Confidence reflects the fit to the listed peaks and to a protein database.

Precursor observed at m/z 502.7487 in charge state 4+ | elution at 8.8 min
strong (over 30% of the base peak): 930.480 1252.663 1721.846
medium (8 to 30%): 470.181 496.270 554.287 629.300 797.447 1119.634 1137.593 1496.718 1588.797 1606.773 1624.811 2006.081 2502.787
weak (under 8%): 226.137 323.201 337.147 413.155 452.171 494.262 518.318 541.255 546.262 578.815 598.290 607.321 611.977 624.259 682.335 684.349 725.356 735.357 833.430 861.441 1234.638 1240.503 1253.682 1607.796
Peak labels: 518.318: y4 | 833.430: y7 +AED | 930.480: y8 +P | 1252.663: y11 +PPK | 684.349: y12++ +D | 1496.718: y13 +E | 1624.811: y14 +Q | 1721.846: y15 +P | 861.441: y15++ | 1137.593: y10-H2O | 1234.638: y11-H2O | 1606.773: y14-H2O | 1607.796: y14-NH3 | 624.259: b6-NH3 | 323.201: int PPK | 413.155: int PAED | 470.181: int PQED | 541.255: int PAEDK | 1253.682: y11 iso1
Top hit: ASQPQEDPPKPAEDKKKD, fairly confident
Mods: none
Elemental formula: C85H138N24O32
Monoisotopic mass: 2006.9909 Da
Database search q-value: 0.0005
Source protein: CLPTM1 regulator of GABA type A receptor forward trafficking (Clptm1, A0ABK0M049)
Organism: Rattus norvegicus
Observed mass: 2006.966 Da
Order not shown by the fragments: A1-Q3, P8-K10, A12-D14, K15-D18

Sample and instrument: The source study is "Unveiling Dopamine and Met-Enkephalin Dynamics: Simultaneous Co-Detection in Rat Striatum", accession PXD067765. Biological source: Rattus norvegicus. Recorded for this sample: material: striatal slice releasate; extract: C18 microbead capture. The experiment did not involve protease digestion of the sample. Spectra were acquired on timsTOF Pro 2.